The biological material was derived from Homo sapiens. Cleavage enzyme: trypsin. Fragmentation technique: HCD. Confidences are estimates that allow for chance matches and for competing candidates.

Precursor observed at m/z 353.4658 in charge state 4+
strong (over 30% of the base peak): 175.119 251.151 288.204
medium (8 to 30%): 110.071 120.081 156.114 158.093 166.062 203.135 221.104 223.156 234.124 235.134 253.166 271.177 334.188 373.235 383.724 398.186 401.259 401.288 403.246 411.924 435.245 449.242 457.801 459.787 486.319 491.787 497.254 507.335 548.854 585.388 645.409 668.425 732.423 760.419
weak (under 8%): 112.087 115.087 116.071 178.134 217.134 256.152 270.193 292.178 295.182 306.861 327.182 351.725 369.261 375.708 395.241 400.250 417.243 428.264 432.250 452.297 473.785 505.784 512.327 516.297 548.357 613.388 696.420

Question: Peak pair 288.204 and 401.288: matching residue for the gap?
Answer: The spacing of 113.084 matches leucine or isoleucine (L/I), whose residue mass is 113.084.

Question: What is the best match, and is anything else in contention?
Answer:
#1 LHM(ox)VLRPFLLR | 99%

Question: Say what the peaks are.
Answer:
288.204 → y2
175.119 → y1
251.151 → b2
457.801 → y7++
401.288 → y3
383.724 → b6++
120.081 → imm F
507.335 → y8++
398.186 → b3
110.071 → imm H
645.409 → y5
401.259 → y6++
271.177 → y2-NH3
223.156 → a2
497.254 → b4
334.188 → b3-CH4SO
158.093 → y1-NH3
505.784 → b8++
432.250 → b7++
256.152 → b6+++
516.297 → M(ox)VLR internal
548.357 → y4
270.193 → y2-H2O
112.087 → imm R-NH3
369.261 → VLR internal

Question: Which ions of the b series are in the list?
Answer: b2, b3, b4, b6, b7 and b8.